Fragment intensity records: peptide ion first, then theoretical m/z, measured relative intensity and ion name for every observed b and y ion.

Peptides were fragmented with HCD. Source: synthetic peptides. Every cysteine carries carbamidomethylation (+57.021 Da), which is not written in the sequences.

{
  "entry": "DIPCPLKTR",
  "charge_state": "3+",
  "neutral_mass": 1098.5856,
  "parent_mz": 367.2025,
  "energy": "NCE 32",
  "msms": {"175.119": [12, "y1"],"229.118": [3, "b2"],"276.167": [7, "y2"],"307.703": [9, "y5²⁺"],"387.718": [9, "y6²⁺"],"404.262": [8, "y3"],"436.245": [6, "y7²⁺"],"517.346": [8, "y4"],"614.398": [100, "y5"],"774.429": [14, "y6"]}
}

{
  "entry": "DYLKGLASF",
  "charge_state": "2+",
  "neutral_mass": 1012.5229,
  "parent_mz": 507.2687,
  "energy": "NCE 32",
  "msms": {"166.086": [100, "y1"],"253.118": [56, "y2"],"279.098": [34, "b2"],"324.155": [3, "y3"],"368.224": [2, "y7²⁺"],"392.182": [8, "b3"],"494.261": [2, "y5"],"520.277": [2, "b4"],"577.298": [8, "b5"],"622.356": [21, "y6"],"690.382": [11, "b6"],"735.440": [28, "y7"],"761.419": [12, "b7"],"848.451": [5, "b8"]}
}

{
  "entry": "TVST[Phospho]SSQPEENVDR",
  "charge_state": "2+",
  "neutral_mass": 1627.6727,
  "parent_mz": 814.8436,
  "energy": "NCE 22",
  "msms": {"201.123": [9, "b2"],"288.155": [5, "b3"],"290.146": [7, "y2"],"469.169": [4, "b4"],"503.257": [7, "y4"],"556.201": [4, "b5"],"632.300": [4, "y5"],"643.233": [3, "b6"],"714.786": [31, "y12²⁺"],"761.342": [6, "y6"],"771.292": [20, "b7"],"858.395": [100, "y7"],"986.454": [14, "y8"],"1073.486": [15, "y9"],"1126.430": [4, "b10"],"1160.518": [5, "y10"],"1339.541": [4, "b12"],"1428.564": [7, "y12"]}
}

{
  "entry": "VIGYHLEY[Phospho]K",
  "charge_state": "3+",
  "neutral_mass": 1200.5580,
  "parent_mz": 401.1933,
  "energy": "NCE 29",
  "msms": {"147.113": [6, "y1"],"213.160": [5, "b2"],"385.168": [100, "y5²⁺"],"390.142": [37, "y2"],"466.699": [13, "y6²⁺"],"495.210": [54, "y7²⁺"],"519.185": [26, "y3"],"551.752": [24, "y8²⁺"],"632.269": [57, "y4"],"769.328": [25, "y5"],"932.391": [2, "y6"],"989.413": [9, "y7"]}
}

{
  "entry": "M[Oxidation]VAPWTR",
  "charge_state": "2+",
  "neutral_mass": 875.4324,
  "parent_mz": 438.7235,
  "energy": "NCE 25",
  "msms": {"175.119": [3, "y1"],"247.111": [39, "b2"],"276.167": [3, "y2"],"280.153": [11, "y4²⁺"],"315.672": [4, "y5²⁺"],"318.148": [41, "b3"],"462.246": [3, "y3"],"559.299": [100, "y4"],"630.336": [90, "y5"],"729.404": [9, "y6"]}
}

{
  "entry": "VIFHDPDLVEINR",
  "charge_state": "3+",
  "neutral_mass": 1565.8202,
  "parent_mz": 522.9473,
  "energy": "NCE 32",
  "msms": {"175.119": [9, "y1"],"213.160": [6, "b2"],"289.162": [9, "y2"],"315.682": [3, "y5²⁺"],"402.246": [36, "y3"],"412.701": [4, "b7²⁺"],"497.287": [4, "b4"],"531.289": [100, "y4"],"604.307": [5, "y10²⁺"],"612.314": [24, "b5"],"630.357": [36, "y5"],"677.841": [5, "y11²⁺"],"734.383": [2, "y12²⁺"],"743.441": [6, "y6"],"824.394": [38, "b7"],"858.468": [2, "y7"],"937.478": [33, "b8"],"955.521": [16, "y8"],"1036.546": [3, "b9"],"1070.548": [7, "y9"],"1165.589": [1, "b10"]}
}

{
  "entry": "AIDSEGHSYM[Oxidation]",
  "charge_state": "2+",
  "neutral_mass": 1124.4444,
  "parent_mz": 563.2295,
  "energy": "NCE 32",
  "msms": {"166.053": [36, "y1"],"185.128": [45, "b2"],"300.155": [14, "b3"],"329.117": [7, "y2"],"387.187": [3, "b4"],"413.655": [2, "y7²⁺"],"416.149": [6, "y3"],"553.208": [14, "y4"],"610.229": [27, "y5"],"710.310": [3, "b7"],"739.272": [12, "y6"],"797.342": [5, "b8"],"826.304": [33, "y7"],"941.331": [100, "y8"]}
}

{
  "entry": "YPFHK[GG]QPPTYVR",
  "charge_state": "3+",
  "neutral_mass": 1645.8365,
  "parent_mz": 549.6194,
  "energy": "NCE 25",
  "msms": {"175.119": [3, "y1"],"261.123": [5, "b2"],"318.179": [5, "y5²⁺"],"366.706": [100, "y6²⁺"],"394.198": [3, "b5²⁺"],"408.192": [1, "b3"],"437.251": [4, "y3"],"458.227": [60, "b6²⁺"],"506.754": [23, "b7²⁺"],"538.298": [11, "y4"],"545.251": [5, "b4"],"551.804": [6, "y8²⁺"],"555.280": [4, "b8²⁺"],"605.804": [1, "b9²⁺"],"620.333": [8, "y9²⁺"],"635.351": [47, "y5"],"693.867": [23, "y10²⁺"],"732.404": [82, "y6"],"742.394": [40, "y11²⁺"],"787.389": [5, "b5"],"860.462": [3, "y7"],"915.447": [37, "b6"]}
}

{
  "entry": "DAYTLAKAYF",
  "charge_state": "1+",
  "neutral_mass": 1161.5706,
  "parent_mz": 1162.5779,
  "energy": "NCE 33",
  "msms": {"166.086": [3, "y1"],"187.071": [9, "b2"],"329.150": [12, "y2"],"350.135": [54, "b3"],"400.187": [3, "y3"],"451.182": [100, "b4"],"528.282": [52, "y4"],"564.266": [37, "b5"],"599.319": [23, "y5"],"635.304": [38, "b6"],"712.403": [5, "y6"],"763.398": [5, "b7"],"813.451": [3, "y7"],"834.436": [95, "b8"],"997.499": [14, "b9"]}
}